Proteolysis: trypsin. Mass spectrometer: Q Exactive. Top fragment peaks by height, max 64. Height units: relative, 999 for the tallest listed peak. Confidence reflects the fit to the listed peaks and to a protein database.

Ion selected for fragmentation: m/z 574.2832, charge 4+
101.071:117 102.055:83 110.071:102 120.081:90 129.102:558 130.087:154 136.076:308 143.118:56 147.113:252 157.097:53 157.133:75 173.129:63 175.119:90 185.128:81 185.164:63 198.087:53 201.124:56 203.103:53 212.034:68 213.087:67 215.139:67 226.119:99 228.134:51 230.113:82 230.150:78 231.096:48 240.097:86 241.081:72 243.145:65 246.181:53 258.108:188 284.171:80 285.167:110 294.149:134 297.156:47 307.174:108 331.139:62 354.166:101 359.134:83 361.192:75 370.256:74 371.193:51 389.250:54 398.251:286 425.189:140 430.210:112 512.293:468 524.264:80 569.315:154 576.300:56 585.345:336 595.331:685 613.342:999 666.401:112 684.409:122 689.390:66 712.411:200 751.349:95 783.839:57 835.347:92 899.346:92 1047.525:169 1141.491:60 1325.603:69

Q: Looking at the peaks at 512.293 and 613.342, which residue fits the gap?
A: Gap: 101.049 | Match: threonine (T) | Residue mass: 101.048

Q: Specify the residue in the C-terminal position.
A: Lysine, written K.

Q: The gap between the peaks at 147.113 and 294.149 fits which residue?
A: Taking the difference yields 147.036, in agreement with methionine (M) with oxidation, residue mass 147.035.

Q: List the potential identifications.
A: RAGINTVQELANKTEEDMM[Oxidation]K
Assignment confidence: 0.95

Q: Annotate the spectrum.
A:
101.071  immonium Q
102.055  immonium E
129.102  y1-H2O
130.087  y1-NH3
147.113  y1
157.133  int. LA-CO
173.129  int. TV-CO
185.128  int. LA
201.124  int. TV
203.103  int. TE-CO
213.087  int. TE-H2O
228.134  int. IN
230.113  int. QE-CO
230.150  y2-CH4SO
231.096  int. TE
240.097  int. QE-H2O
243.145  int. NK
258.108  int. QE
285.167  b3
294.149  y2
307.174  b6 2+
361.192  y3-CH4SO
370.256  a4
371.193  int. QEL
398.251  b4
425.189  y3
512.293  b5
585.345  a6
595.331  b6-H2O
613.342  b6
689.390  b13-H2O 2+
712.411  b7
835.347  y7-CH4SO
899.346  y7
1141.491  y9
1325.603  y11